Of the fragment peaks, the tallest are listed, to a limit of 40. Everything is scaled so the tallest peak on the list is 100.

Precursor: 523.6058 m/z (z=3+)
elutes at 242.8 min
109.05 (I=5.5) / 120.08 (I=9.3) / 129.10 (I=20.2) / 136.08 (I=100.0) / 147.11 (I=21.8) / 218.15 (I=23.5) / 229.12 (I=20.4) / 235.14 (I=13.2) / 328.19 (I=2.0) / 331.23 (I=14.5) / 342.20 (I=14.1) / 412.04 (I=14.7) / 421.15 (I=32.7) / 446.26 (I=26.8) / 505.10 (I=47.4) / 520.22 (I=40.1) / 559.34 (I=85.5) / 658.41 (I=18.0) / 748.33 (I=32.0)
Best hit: C[+57.0215]PYVIDYVIDLAK [almost certain]
Chemical formula: C73H113N15O21S; Theoretical neutral mass: 1567.7956 Da; Precursor mass error: -0.0 ppm; Explained intensity: 83%; From protein: Bifunctional protein PutA (putA, Q88D80); Residues: 408-420; Organism: Pseudomonas putida
Fragment ions: 129.10 -> y1-H2O | 136.08 -> imm. Y | 147.11 -> y1 | 218.15 -> y2 | 229.12 -> int(ID) | 328.19 -> int(VID) | 331.23 -> y3 | 342.20 -> int(IDL) | 421.15 -> b3 | 446.26 -> y4 | 520.22 -> b4 | 559.34 -> y5 | 658.41 -> y6 | 748.33 -> b6

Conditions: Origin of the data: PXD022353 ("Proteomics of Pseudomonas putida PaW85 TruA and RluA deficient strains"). Organism: Pseudomonas putida KT2440. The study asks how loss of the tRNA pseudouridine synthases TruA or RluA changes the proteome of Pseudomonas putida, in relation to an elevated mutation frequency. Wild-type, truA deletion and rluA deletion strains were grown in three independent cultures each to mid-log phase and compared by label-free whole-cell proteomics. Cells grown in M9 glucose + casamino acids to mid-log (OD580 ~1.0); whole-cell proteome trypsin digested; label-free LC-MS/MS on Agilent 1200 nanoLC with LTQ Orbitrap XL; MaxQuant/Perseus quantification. Conditions of this sample: strain: PaW85 (KT2440 isogenic); material: whole cells; genotype: rluA deletion; medium: M9 glucose + casamino acids; time: mid-log phase. The peptides come from proteins digested with trypsin. The mass spectrometer was LTQ Orbitrap XL.